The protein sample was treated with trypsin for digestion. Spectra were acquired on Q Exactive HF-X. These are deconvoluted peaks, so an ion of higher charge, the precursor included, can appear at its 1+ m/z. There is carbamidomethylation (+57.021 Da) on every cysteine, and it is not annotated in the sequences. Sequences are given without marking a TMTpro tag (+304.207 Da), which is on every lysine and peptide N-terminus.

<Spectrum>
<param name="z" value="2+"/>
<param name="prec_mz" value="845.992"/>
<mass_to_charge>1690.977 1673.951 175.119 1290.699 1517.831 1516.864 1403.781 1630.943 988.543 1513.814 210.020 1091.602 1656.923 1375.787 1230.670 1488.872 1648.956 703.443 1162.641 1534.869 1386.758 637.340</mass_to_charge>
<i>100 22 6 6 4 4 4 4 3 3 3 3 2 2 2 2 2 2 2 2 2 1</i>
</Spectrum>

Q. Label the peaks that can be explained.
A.
175.119 → y1 +R
988.543 → y8
1230.670 → y10 +LE
703.443 → b3 +RLE
1091.602 → b6 +HNH
1162.641 → b7 +A
1290.699 → b8 +Q
1403.781 → b9 +L
1516.864 → b10 +L
637.340 → b8-NH3++
1386.758 → b9-NH3
1375.787 → a9
1488.872 → a10
1690.977 → precursor

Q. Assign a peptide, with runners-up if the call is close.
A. RLEHNHAQLLR (0.99)

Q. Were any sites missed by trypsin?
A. No cut occurred after R1, so the count is 1.

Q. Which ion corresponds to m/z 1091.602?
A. That's b6 at m/z 1091.602, in other words the first 6 residues (RLEHNH), charge 1+.

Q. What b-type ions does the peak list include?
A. b3, b6, b7, b8, b9 and b10.

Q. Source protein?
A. Caveolae-associated protein 2 (CAVIN2, A0A9F2N561), residues 143 to 153.